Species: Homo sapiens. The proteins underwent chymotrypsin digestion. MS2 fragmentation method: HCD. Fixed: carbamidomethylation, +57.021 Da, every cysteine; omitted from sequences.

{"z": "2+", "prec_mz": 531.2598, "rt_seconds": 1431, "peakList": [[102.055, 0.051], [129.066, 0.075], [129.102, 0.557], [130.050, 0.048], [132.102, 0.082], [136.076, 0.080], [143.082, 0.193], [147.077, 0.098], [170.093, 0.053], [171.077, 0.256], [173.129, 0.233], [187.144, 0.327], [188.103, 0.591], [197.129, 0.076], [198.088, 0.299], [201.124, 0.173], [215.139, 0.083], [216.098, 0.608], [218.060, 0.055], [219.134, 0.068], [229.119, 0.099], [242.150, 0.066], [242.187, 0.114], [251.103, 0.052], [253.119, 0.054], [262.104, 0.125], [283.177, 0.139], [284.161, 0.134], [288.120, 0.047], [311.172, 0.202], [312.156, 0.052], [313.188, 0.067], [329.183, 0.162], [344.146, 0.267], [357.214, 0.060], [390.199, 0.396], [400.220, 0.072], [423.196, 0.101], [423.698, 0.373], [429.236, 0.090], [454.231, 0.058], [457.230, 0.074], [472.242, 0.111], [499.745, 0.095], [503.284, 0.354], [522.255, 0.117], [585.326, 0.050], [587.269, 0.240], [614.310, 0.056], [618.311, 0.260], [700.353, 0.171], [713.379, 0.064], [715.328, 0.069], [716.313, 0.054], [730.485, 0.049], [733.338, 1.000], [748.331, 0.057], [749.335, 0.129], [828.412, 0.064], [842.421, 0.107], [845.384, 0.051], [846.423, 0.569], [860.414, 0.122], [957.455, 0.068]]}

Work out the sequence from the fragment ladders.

The precursor is at m/z 531.2598, its charge is 2+, and its neutral mass is 1060.505 Da.

y ions read from the C-terminal end; the starting point is water plus a proton (19.018):
y1 147.077: +128.059 = Q
y2 262.104: +115.027 = D
y3 390.199: +128.095 = K
y4 503.284: +113.085 = L/I
y5 618.311: +115.027 = D
y6 733.338: +115.027 = D
y7 846.423: +113.085 = L/I
Subtracting the last y ion from MH+: 215.09 = a mass that would fit N + T, or Q + S

b ladder, read from the N-terminal end, beginning with a proton (1.007):
b2 216.098: +215.091 = a mass that would fit N + T, or Q + S
b3 329.183: +113.085 = L/I

So far the sequence reads [gap 215.091]LDDLKDQ, with masses in place of the unread parts. L is written for L/I.

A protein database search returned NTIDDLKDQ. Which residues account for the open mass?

NT weighs 215.091, for the gap of 215.091.
Calculated mass 1060.504 Da; observed 1060.505 Da.

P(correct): 99%
Annotation: y1-H2O = 129.07, y1-NH3 = 130.05, y1 = 147.08, internal-TI-CO = 187.14, a2 = 188.10, internal-TI-H2O = 197.13, b2-H2O = 198.09, internal-ID-CO = 201.12, internal-TI = 215.14, b2 = 216.10, internal-ID = 229.12, internal-LK = 242.19, y2 = 262.10, b3-H2O = 311.17, b3-NH3 = 312.16, b3 = 329.18, internal-IDD = 344.15, internal-DLK = 357.21, y3 = 390.20, internal-IDDL = 457.23, internal-DDLK = 472.24, y4 = 503.28, p-H2O++ = 522.26, y5 = 618.31, y6-H2O = 715.33, y6-NH3 = 716.31, y6 = 733.34, y7-H2O = 828.41, y7 = 846.42